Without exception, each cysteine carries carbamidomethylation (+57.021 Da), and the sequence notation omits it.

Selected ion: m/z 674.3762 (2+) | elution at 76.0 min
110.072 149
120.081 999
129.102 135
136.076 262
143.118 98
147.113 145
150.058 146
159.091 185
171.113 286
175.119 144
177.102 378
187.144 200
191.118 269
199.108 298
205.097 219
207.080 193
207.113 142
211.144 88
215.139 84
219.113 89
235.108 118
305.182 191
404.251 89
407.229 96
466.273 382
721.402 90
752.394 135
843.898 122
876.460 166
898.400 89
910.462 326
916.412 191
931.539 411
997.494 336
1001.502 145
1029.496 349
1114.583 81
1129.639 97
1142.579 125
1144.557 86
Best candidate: AFPTPIWKPYK
Chance of being right: 0.99
Modifications: none; Precursor mass error: -0.6 ppm; Intensity explained: 39%; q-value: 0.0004; Protein: ATPase, F0 complex, subunit J (A0A0F7SMS7); Location: 17-27; Observed mass: 1346.738 Da; Residues whose order the peaks leave open: A1-F2, P3-T4, P5-I6, W7-K8, P9-Y10
Ions assigned: 120.081 (F immonium), 931.539 (y7), 466.273 (y7++), 191.118 (a2), 136.076 (Y immonium), 159.091 (W immonium), 147.113 (y1), 129.102 (y1-H2O), 1129.639 (y9), 407.229 (y3), 721.402 (y5), 219.113 (b2)

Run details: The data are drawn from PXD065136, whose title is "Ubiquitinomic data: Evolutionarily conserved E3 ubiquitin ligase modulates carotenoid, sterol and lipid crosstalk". The sample was taken from Phaffia rhodozyma. The sample: strain: CBS 6938; material: cells; time: 12 h culture; extract: K-ε-GG ubiquitin remnant peptide enrichment. The protein sample was treated with trypsin for digestion. MS2 spectra: HCD, acquired on Q Exactive HF-X.